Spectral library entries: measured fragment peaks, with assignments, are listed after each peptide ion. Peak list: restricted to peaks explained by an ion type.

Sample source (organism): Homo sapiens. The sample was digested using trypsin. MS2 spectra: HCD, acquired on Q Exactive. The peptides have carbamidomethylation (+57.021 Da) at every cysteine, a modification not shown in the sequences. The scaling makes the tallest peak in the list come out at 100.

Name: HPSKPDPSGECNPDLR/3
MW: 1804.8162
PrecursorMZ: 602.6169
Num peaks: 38
102.056 5 immonium E
110.072 100 immonium H
133.044 4 immonium C(cam)
157.098 4 int. PS-CO
158.093 3 y1-NH3
175.120 9 y1
185.093 7 int. PS
213.087 4 int. PD
216.135 5 int. SK
226.156 2 int. KP
235.119 17 b2
250.645 3 y4++
274.156 2 b5++
275.082 2 int. CN
288.204 46 y2
295.178 2 int. PSK-H2O
304.140 1 b3-H2O
313.188 5 int. PSK
322.661 2 b6-H2O++
331.668 5 b6++
341.183 2 int. KPD
423.711 2 b8++
500.285 10 y4
516.741 3 b10++
525.265 8 int. PSKPD
572.759 7 y10++
596.612 4 precursor-H2O+++
614.327 4 y5
644.318 7 b6-H2O
662.329 5 b6
678.800 2 y12++
742.847 2 y13++
774.352 7 y6
834.893 7 y15++
903.394 2 y7
960.418 9 y8
1047.443 4 y9
1144.512 12 y10
Confidence: 0.99